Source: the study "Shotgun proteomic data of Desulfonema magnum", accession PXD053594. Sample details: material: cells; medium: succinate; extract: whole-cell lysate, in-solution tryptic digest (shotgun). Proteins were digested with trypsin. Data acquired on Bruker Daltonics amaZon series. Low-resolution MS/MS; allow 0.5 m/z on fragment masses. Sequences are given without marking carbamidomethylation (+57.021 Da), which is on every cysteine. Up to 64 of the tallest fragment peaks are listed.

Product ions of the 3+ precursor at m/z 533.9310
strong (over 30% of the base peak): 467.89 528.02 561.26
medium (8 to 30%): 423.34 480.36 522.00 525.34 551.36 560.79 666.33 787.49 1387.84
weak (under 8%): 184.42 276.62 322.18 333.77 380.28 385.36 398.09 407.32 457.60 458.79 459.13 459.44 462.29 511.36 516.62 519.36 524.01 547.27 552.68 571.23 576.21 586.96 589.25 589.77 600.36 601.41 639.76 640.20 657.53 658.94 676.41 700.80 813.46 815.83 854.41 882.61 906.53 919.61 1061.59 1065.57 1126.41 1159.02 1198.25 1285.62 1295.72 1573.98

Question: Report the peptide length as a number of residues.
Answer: 13 residues in total.

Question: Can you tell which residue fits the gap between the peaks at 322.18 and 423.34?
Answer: The match is threonine (T): gap 101.16, residue mass 101.05.

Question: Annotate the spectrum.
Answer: 322.18 is y2 +FR; 423.34 is y3 +T; 480.36 is y4 +G; 551.36 is y5 +A; 666.33 is y6 +D; 333.77 is y6²⁺; 813.46 is y7 +F; 407.32 is y7²⁺; 601.41 is y10²⁺ +DCL; 787.49 is b6; 467.89 is b7²⁺ +F; 525.34 is b8²⁺ +D; 561.26 is b9²⁺ +A; 589.25 is b10²⁺ +G; 462.29 is y4-H2O; 385.36 is b6-H2O²⁺; 528.02 is p-H2O³⁺

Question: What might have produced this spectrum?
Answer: {"ERLDCLFDAGTFR": "confident"}